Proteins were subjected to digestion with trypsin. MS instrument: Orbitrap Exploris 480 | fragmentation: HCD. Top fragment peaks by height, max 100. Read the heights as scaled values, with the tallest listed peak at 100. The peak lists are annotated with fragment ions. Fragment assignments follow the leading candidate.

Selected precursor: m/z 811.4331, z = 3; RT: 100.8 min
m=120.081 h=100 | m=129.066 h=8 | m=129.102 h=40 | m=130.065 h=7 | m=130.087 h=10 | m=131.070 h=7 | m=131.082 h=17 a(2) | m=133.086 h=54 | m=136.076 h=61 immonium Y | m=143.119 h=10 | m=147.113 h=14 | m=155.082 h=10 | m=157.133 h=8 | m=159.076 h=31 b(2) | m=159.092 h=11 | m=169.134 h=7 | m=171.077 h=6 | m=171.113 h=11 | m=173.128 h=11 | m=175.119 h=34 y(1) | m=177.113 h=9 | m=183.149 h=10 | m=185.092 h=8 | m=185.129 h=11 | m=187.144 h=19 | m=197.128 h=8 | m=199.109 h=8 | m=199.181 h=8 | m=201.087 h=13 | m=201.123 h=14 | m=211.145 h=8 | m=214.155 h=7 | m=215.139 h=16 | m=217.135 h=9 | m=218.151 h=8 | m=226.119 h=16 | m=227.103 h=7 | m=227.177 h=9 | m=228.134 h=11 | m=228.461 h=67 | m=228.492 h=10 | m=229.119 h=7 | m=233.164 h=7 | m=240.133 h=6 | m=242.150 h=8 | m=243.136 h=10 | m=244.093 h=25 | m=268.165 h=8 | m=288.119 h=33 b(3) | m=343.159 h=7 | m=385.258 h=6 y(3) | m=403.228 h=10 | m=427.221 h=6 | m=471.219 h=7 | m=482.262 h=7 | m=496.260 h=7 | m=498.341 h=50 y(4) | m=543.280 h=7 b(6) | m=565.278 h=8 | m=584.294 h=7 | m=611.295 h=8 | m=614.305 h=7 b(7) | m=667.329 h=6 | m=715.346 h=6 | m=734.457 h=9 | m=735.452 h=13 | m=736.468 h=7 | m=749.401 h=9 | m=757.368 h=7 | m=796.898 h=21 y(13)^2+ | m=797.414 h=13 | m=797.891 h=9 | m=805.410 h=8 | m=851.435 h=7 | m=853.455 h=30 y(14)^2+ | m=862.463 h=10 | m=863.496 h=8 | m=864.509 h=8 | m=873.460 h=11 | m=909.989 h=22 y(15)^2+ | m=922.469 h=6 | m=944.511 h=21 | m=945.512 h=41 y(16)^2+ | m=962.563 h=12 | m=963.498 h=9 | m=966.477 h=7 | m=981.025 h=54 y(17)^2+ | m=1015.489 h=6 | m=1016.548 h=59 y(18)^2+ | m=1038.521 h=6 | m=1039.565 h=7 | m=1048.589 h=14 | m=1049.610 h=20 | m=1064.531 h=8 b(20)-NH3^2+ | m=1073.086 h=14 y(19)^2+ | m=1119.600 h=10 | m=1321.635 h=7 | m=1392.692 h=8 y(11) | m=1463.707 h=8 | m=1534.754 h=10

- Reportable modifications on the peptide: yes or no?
  Modifications to report: none.

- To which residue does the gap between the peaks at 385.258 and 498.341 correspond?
  The gap comes to 113.083. The residue that fits is leucine or isoleucine (L/I), residue mass 113.084.

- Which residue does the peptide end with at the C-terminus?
  Arginine, symbol R.

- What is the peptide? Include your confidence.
  1) SAELAAALLSIYMERAEDLPLR (0.99)

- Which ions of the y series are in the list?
  y1, y3, y4, y11, y13, y14, y15, y16, y17, y18 and y19.